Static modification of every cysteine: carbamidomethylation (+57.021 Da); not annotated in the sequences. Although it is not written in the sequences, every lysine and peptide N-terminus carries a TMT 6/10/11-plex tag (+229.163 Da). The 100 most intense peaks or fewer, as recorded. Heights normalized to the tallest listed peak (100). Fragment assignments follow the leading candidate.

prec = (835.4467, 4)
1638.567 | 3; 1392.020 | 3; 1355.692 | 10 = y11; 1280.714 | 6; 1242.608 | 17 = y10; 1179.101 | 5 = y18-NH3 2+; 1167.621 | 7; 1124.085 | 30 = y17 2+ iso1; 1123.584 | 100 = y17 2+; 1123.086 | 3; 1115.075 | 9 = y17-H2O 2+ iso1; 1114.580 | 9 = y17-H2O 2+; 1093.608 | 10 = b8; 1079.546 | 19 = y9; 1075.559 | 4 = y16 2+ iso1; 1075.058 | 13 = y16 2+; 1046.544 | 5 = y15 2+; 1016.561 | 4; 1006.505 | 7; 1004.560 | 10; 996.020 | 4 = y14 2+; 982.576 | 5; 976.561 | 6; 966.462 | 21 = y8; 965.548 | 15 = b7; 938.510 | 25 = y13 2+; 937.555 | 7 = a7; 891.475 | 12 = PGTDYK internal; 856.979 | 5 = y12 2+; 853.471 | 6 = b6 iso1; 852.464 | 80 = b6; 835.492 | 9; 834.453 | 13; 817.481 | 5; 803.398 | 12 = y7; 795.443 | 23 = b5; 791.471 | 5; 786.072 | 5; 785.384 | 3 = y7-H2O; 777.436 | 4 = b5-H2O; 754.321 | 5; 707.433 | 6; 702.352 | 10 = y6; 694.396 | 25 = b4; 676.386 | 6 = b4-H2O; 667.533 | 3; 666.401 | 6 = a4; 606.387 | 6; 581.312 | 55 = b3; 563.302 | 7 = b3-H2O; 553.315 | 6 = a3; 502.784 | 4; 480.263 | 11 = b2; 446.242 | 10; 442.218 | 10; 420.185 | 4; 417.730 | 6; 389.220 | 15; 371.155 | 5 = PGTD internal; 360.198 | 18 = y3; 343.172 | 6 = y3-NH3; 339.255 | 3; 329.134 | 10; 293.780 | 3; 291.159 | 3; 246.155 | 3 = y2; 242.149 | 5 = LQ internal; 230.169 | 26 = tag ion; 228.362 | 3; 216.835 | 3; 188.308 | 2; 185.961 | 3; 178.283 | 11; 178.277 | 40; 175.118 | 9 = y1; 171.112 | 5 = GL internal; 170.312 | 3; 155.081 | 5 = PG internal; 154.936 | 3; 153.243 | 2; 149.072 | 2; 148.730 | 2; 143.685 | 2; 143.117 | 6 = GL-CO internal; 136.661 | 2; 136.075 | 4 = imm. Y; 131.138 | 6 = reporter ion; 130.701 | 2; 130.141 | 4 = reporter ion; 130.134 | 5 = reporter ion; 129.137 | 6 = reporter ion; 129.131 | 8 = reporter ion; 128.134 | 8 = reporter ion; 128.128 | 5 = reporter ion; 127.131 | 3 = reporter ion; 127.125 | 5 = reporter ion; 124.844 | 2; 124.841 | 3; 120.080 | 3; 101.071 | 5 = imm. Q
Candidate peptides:
- SYTITGLQPGTDYKIYLYTLNDNAR (high)
Molecular formula: C146[13C]8H238N34[15N]2O46 | Mass error: -0.7 ppm | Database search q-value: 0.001 | Order not fixed by the main ion series: S1-Y2, L20-D22

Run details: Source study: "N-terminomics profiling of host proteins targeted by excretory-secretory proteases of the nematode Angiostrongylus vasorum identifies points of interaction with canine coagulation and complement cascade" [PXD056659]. The study covers Canis lupus familiaris and Angiostrongylus vasorum. Sample conditions: material: serum; health: healthy; tmt channels: Angiostrongylus vasorum ESP-treated and PBS control, 5 dogs each; extract: post-polymer N-terminal peptides (TAILS). Enzyme used for proteolysis: trypsin. Acquired on Orbitrap Fusion Lumos with HCD.